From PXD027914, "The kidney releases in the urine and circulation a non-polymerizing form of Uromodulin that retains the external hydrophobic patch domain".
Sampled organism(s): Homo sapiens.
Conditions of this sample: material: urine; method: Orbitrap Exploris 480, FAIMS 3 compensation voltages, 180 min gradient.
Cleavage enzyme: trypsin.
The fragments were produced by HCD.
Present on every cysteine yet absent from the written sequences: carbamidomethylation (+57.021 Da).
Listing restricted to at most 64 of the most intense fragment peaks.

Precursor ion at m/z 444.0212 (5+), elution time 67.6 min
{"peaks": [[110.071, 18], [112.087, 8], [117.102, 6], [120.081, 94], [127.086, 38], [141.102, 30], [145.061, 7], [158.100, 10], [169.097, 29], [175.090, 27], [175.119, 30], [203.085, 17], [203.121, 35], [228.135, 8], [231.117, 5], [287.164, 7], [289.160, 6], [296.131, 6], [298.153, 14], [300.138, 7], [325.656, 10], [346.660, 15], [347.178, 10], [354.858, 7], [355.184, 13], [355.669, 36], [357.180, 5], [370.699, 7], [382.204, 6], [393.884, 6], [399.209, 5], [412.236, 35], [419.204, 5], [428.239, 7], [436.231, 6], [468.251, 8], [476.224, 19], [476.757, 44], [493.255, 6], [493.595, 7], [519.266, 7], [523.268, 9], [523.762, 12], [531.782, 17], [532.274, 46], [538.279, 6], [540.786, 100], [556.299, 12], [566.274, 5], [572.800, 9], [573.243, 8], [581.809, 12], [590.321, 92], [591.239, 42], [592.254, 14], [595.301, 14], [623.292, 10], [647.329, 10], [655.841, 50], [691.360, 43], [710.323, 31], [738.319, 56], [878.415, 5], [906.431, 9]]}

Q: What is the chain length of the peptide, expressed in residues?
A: 19 residues long.

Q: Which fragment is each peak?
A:
- 110.07: imm H
- 112.09: imm R-NH3
- 120.08: imm F
- 141.10: internal-PA-CO
- 145.06: a2
- 169.10: internal-PA
- 175.09: internal-AM-CO
- 175.12: y1
- 203.09: internal-AM
- 203.12: internal-MV-CO
- 228.14: internal-VQ
- 231.12: internal-MV
- 287.16: y5++
- 296.13: b5++
- 300.14: internal-PAM
- 347.18: y6-NH3++
- 393.88: y10+++
- 399.21: internal-PAMV
- 412.24: y7++
- 419.20: internal-FRD
- 428.24: y4-NH3
- 436.23: internal-LHQG
- 476.22: b4
- 476.76: y8++
- 493.60: y13+++
- 531.78: y9-H2O++
- 532.27: y9-NH3++
- 540.79: y9++
- 556.30: y5-NH3
- 566.27: internal-FRDF
- 573.24: b5-H2O
- 581.81: y10-NH3++
- 590.32: y10++
- 647.33: y11-NH3++
- 655.84: y11++
- 691.36: y12++
- 710.32: a6
- 738.32: b6

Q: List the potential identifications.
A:
#1 DGFRDFPAMVQELHQGGRR - near certain, 99%

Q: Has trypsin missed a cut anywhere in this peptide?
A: The enzyme failed to cut after R4 and R18, giving a count of 2.

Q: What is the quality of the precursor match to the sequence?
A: m/z calculated: 444.0214. Resulting error: -0.4 ppm.

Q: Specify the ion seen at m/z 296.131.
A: m/z 296.131 represents b5++, namely the first 5 residues (DGFRD), charge 2+.